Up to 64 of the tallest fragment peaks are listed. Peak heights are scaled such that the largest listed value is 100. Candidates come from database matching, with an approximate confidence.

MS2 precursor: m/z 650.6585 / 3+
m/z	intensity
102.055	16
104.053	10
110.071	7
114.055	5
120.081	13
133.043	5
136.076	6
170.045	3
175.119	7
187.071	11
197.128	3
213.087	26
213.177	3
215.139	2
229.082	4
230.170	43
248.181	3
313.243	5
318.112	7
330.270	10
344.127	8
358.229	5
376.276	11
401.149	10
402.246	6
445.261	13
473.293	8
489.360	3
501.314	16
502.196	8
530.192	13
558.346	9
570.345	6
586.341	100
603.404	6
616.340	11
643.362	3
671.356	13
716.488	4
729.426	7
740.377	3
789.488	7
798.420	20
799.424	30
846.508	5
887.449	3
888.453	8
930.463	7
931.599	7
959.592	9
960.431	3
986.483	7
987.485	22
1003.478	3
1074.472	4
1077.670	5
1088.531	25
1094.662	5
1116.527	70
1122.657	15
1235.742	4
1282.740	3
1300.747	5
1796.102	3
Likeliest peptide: [TMT6plex]-QSPEC[Carbamidomethyl]ENFLDVGLGR (confidence 90%)
Modifications: a TMT 6/10/11-plex tag on the N-terminus and carbamidomethylation on C5 | Precursor mass error: +1.1 ppm | Explained intensity: 23% | Bond coverage: 10 of 14 | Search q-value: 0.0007 | Protein: A-kinase anchor protein 13 (AKAP13, Q12802) | Taxon: Homo sapiens | Measured neutral mass: 1948.954 Da | Residues whose order the peaks leave open: P3-E4, C5-E6, G12-G14
Fragment matches:
| m/z | ion |
|---|---|
| 230.170 | whole tag |
| 102.055 | imm E |
| 501.314 | y5 |
| 445.261 | b2 |
| 671.356 | b4 |
| 120.081 | imm F |
| 616.340 | y6 |
| 729.426 | y7 |
| 175.119 | y1 |
| 402.246 | y4 |
| 133.043 | imm C(cam) |
| 358.229 | b1 |
| 1074.472 | b7 |
| 960.431 | b6 |
| 643.362 | a4 |

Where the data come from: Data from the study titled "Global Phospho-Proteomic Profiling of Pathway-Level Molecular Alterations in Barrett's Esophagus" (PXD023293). Sample origin: Homo sapiens. Sample details: material: esophageal biopsy; multiplexed: Barrett's esophagus, paired adjacent normal and non-Barrett's control biopsies. The proteins underwent trypsin digestion. Note that the instrument was Q Exactive HF-X. The software merged each recognised isotope cluster into one peak at charge 1.